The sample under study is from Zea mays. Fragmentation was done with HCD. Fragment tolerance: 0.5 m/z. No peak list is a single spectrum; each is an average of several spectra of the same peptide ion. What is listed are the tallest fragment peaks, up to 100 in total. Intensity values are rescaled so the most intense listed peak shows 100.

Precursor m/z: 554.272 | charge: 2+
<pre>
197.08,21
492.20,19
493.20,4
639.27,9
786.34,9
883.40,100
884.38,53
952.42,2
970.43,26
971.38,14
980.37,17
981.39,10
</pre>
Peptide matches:
#1 HSPFFPGYR - 99%
Modifications: none
Calculated monoisotopic mass: 1106.5298 Da
Share of listed intensity explained: 91%
Assigned peaks: y7 (883.40), y7 iso1 (884.38), y8 (970.43), a2 (197.08), y4 (492.20), y8 iso1 (971.38), y5 (639.27), y6 (786.34), y4 iso1 (493.20), y8-18 (952.42)